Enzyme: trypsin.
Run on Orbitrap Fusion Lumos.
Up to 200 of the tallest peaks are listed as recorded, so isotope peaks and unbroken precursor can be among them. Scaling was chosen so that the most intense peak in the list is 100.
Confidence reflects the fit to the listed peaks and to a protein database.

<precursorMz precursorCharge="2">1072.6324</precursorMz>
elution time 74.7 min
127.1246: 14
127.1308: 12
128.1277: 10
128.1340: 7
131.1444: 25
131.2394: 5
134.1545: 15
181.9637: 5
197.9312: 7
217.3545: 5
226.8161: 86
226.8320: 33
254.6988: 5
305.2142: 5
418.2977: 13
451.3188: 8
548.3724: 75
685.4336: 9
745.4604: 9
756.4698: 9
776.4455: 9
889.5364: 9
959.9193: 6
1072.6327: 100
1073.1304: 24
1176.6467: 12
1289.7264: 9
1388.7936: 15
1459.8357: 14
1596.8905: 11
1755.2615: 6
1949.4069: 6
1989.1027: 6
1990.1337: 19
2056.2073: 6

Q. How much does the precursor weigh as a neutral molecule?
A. The expression (m/z − 1.00728) × 2 evaluates to 2143.250 Da.

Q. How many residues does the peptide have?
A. Residue count: 15.

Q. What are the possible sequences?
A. (tmtpro)-LGTAEIESALVAHPK(tmtpro)
Probability: 0.99
Not ruled out: none

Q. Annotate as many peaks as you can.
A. 127.1246 reporter ion, 127.1308 reporter ion, 128.1277 reporter ion, 128.1340 reporter ion, 131.1444 reporter ion, 134.1545 reporter ion, 305.2142 whole tag, 418.2977 b1, 451.3188 y1, 548.3724 y2, 685.4336 y3, 756.4698 y4, 776.4455 b5, 889.5364 b6, 1072.6327 precursor²⁺, 1073.1304 precursor²⁺ 13C, 1176.6467 b9, 1289.7264 b10, 1388.7936 b11, 1459.8357 b12, 1596.8905 b13

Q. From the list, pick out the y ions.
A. y1, y2, y3 and y4.

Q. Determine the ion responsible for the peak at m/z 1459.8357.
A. mz=1459.8357; ion=b12; description=the first 12 residues (LGTAEIESALVA), charge 1+

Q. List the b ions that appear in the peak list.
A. b1, b5, b6, b9, b10, b11, b12 and b13.